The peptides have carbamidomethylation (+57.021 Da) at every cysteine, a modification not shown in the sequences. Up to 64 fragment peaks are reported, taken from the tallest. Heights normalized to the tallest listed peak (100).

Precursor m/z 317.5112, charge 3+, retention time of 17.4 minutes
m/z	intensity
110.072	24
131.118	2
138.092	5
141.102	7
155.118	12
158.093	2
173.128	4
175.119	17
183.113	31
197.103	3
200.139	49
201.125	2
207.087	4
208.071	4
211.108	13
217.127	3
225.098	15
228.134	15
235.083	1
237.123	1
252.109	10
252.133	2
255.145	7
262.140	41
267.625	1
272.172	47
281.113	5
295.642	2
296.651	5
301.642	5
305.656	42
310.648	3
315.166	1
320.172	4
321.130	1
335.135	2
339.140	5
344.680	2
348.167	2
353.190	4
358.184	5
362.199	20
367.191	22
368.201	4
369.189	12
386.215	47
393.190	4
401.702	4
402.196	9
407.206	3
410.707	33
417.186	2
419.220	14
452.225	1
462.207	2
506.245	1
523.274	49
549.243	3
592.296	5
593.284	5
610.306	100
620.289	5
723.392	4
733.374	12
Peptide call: LNLSHNPR (very strong, 99%)
Error: +2.5 ppm
Share of listed intensity explained: 82%
Backbone bonds with an ion: 7 of 7
Neutral mass: 949.512 Da
Residues the ladder does not order: none
Marked peaks:
ion	m/z
imm H	110.07
y1-NH3	158.09
internal LS-CO	173.13
y1	175.12
internal LS-H2O	183.11
internal SH-CO	197.10
a2	200.14
internal LS	201.13
internal SH-H2O	207.09
b2-NH3	211.11
internal SH	225.10
b2	228.13
internal HN	252.11
y2-NH3	255.15
y4^2+	262.14
y2	272.17
y5-H2O^2+	296.65
y5^2+	305.66
internal NLS	315.17
internal SHN-H2O	321.13
internal SHN	339.14
y6-H2O^2+	353.19
y6^2+	362.20
y3-NH3	369.19
y3	386.22
y7-NH3^2+	410.71
y7^2+	419.22
internal NLSH	452.23
y4-NH3	506.25
y4	523.27
y5-H2O	592.30
y5-NH3	593.28
y5	610.31
y6	723.39

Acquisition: Species of origin: Homo sapiens. The fragmentation method was HCD.